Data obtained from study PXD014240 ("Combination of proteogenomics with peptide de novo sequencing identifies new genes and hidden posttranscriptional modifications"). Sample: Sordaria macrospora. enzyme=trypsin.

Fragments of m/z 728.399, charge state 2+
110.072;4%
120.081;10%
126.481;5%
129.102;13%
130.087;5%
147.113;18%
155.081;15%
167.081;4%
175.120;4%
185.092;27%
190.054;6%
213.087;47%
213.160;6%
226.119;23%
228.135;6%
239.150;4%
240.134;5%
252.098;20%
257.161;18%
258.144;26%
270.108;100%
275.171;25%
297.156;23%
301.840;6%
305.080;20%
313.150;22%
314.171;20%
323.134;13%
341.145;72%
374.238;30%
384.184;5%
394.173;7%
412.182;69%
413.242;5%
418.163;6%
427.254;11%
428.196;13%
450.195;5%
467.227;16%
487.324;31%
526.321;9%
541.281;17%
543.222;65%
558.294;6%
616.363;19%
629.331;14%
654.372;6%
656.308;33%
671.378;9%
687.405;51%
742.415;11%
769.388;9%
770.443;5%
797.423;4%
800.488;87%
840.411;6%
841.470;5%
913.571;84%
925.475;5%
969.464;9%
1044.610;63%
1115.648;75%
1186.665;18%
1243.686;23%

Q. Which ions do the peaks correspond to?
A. 147.113 (y1 +K) | 275.171 (y2 +Q) | 374.238 (y3 +V) | 487.324 (y4 +L) | 616.363 (y5 +E) | 687.405 (y6 +A) | 800.488 (y7 +L) | 913.571 (y8 +I) | 1044.610 (y9 +M) | 1115.648 (y10 +A) | 213.087 (b2 +DP) | 270.108 (b3 +G) | 341.145 (b4 +A) | 412.182 (b5 +A) | 543.222 (b6 +M) | 656.308 (b7 +I) | 769.388 (b8 +L) | 969.464 (b10 +AE) | 129.102 (y1-H2O) | 130.087 (y1-NH3) | 257.161 (y2-H2O) | 258.144 (y2-NH3) | 252.098 (b3-H2O) | 323.134 (b4-H2O) | 394.173 (b5-H2O) | 185.092 (a2) | 313.150 (a4) | 384.184 (a5) | 155.081 (internal-PG) | 213.160 (internal-LV) | 226.119 (internal-PGA) | 228.135 (internal-VQ) | 297.156 (internal-PGAA) | 314.171 (internal-LAE) | 427.254 (internal-ILAE) | 428.196 (internal-PGAAM) | 541.281 (internal-PGAAMI)

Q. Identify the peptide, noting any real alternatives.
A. {"DPGAAMILAELVQK": 0.99}

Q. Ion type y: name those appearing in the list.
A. y1, y2, y3, y4, y5, y6, y7, y8, y9 and y10.

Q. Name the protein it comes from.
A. methylmalonate-semialdehyde dehydrogenase (CoA acylating) (SMACR_04851, A0A8S8ZY10), residues 264 to 277.

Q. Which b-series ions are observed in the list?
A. b2, b3, b4, b5, b6, b7, b8 and b10.

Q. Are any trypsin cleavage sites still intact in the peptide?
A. No, none.